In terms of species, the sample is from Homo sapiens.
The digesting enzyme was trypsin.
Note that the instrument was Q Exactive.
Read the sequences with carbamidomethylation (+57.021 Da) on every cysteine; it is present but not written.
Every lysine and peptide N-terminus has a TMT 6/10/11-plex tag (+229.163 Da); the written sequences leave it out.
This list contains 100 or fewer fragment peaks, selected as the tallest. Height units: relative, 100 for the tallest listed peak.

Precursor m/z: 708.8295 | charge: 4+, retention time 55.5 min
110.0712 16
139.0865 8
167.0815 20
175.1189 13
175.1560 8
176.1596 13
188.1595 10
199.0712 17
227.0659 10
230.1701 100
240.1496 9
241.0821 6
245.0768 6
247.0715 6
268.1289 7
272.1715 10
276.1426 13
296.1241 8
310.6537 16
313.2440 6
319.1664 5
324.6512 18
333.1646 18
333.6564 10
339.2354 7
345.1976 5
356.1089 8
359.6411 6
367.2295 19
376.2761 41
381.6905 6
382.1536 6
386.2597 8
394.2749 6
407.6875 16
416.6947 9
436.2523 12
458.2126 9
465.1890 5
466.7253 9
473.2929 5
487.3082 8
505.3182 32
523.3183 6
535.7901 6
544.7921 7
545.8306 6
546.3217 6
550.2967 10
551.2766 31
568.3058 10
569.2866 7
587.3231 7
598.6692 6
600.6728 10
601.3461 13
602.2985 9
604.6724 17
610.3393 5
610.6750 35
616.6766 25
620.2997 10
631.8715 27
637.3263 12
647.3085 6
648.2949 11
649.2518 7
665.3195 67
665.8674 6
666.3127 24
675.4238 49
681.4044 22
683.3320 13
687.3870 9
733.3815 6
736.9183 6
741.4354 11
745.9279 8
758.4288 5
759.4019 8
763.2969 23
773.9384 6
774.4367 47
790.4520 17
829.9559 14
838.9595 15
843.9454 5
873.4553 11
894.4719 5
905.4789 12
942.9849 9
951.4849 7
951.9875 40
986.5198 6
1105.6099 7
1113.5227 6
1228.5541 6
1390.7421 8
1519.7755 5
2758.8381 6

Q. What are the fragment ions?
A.
  376.2761 y1 +K
  505.3182 y2 +E
  675.4238 y4 +GL
  790.4520 y5 +D
  905.4789 y6 +D
  631.8715 y7++ +K
  681.4044 y8++ +V
  745.9279 y9++ +E
  774.4367 y10++ +G
  838.9595 y11++ +E
  367.2295 b1 +H
  649.2518 b3 +S(ph)D
  763.2969 b4 +N
  382.1536 b4++
  487.3082 y2-H2O
  736.9183 y9-H2O++
  829.9559 y11-H2O++
  894.4719 y12-H2O++
  986.5198 y14-H3PO4++
  436.2523 b2-H3PO4
  551.2766 b3-H3PO4
  276.1426 b3-H3PO4++
  665.3195 b4-H3PO4
  333.1646 b4-H3PO4++
  381.6905 b5-H3PO4++
  465.1890 b6-H3PO4++
  339.2354 a1
  473.2929 internal KD
  687.3870 internal VKDD
  110.0712 immonium H
  230.1701 whole tag

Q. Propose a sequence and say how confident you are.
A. HS(ph)DNPS(ph)EEGEVKDDGLEK (99%)